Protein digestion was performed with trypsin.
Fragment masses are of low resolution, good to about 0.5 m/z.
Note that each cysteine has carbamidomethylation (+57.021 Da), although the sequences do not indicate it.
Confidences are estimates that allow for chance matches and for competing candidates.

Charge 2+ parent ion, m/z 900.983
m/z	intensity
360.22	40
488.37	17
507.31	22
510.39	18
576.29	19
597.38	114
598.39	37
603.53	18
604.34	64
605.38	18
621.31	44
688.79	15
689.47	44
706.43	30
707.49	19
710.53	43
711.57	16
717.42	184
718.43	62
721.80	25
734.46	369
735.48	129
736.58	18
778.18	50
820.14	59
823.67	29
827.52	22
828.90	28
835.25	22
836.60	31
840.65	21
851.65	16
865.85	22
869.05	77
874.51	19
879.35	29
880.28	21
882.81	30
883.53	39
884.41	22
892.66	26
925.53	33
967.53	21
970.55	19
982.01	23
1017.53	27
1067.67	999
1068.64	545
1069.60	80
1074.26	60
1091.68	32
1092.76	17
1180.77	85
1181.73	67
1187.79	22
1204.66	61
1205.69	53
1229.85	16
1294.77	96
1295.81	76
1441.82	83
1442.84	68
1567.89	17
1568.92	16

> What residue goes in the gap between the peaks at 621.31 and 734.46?
The gap equals 113.15 and corresponds to leucine or isoleucine (L/I), which has a residue mass of 113.08.

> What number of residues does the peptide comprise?
Peptide length = 15 residues.

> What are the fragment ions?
{"510.39": "y4", "597.38": "y5", "710.53": "y6", "823.67": "y7", "1067.67": "y9", "1180.77": "y10", "1294.77": "y11", "1441.82": "y12", "778.18": "y13²⁺", "360.22": "b3", "507.31": "b4", "621.31": "b5", "734.46": "b6", "1091.68": "b9", "1204.66": "b10", "1567.89": "b13", "604.34": "b5-NH3", "717.42": "b6-NH3", "1187.79": "b10-NH3", "706.43": "a6", "598.39": "y5 isotope", "605.38": "b5-NH3 isotope", "711.57": "y6 isotope", "718.43": "b6-NH3 isotope", "735.48": "b6 isotope", "1068.64": "y9 isotope", "1092.76": "b9 isotope", "1181.73": "y10 isotope", "1205.69": "b10 isotope", "1295.81": "y11 isotope", "1442.84": "y12 isotope", "1568.92": "b13 isotope"}

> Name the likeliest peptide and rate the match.
DMIFNIPFLISYISK (99%)

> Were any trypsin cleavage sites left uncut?
It has none.

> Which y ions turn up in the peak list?
y4, y5, y6, y7, y9, y10, y11, y12 and y13.